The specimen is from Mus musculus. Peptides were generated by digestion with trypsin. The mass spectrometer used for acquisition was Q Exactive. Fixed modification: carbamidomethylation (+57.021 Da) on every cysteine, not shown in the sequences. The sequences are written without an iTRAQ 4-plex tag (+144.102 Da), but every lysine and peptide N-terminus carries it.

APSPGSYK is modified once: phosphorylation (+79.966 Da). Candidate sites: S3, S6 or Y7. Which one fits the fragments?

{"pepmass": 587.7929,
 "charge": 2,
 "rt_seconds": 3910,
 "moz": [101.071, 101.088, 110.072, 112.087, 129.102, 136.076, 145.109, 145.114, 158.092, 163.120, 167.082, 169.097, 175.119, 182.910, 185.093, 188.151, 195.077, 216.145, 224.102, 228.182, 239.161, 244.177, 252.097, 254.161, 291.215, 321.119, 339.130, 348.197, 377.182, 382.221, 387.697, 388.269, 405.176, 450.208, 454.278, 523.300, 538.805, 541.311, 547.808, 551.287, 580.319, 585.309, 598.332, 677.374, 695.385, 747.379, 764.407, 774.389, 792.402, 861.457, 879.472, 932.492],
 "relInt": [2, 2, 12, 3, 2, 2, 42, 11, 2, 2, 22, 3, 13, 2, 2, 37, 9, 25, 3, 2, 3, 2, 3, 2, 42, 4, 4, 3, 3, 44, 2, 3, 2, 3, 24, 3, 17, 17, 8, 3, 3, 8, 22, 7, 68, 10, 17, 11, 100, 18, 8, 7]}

The modification is located at S3, i.e. APS(+79.97)PGSYK. Judged by y3 at 541.311, y4 at 598.332 and y5 at 695.385, the fit is to S3 and not to S6. Checked against y2 at 454.278, y4 at 598.332 and y5 at 695.385: S3 fits, no fit for Y7.

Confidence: 0.99
Matched peaks: imm. Y at 136.076, tag ion at 145.109, a1 at 188.151, b1 at 216.145, y1 at 291.215, y5(2+) at 348.197, b3-H3PO4 at 382.221, internal-PGSY at 405.176, y2 at 454.278, y3-H2O at 523.300, precursor-H3PO4(2+) at 538.805, y3 at 541.311, y4-H2O at 580.319, y4 at 598.332, y5-H2O at 677.374, y5 at 695.385, y6-H3PO4 at 764.407, y7-H3PO4 at 861.457